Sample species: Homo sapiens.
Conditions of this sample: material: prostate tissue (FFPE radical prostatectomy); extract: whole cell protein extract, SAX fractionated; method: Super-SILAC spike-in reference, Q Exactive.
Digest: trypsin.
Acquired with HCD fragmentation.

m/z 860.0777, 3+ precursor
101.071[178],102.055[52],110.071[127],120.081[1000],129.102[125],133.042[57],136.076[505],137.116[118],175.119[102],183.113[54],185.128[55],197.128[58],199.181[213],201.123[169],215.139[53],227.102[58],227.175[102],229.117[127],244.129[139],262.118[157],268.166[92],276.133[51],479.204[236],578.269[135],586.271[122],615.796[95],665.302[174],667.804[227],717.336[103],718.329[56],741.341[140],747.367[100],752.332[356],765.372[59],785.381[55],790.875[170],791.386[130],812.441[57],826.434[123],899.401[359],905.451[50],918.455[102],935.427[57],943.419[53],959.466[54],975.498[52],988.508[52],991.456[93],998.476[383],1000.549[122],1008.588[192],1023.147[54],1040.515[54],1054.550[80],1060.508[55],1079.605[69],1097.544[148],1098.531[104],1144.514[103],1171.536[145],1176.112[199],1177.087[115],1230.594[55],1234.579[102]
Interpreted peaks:
175.119 → y1 +R
479.204 → y4 +SC[Carbamidomethyl]G
578.269 → y5 +V
665.302 → y6 +S
752.332 → y7 +S
899.401 → y8 +F
998.476 → y9 +V
1097.544 → y10 +V
201.123 → b2 +VT
717.336 → b6
943.419 → b8 +PE
1171.536 → b10 +LD
586.271 → b10++
667.804 → b11++ +Y
741.341 → b12++ +F
790.875 → b13++ +V
183.113 → b2-H2O
227.102 → internal PE
229.117 → internal LD
102.055 → Imm-E
120.081 → Imm-F
133.042 → Imm-C(cam)
136.076 → Imm-Y
ID: VTREAC[Carbamidomethyl]PELDYFVVFSSVSC[Carbamidomethyl]GR, probability 99%
Elemental formula: C112H172N30O36S2; Calculated monoisotopic mass: 2577.1992 Da; Bonds covered: 13 of 21; Species: Homo sapiens; Stretches of unproven order: V1-T2, R3-C6, P7-E8, L9-D10, S19-G21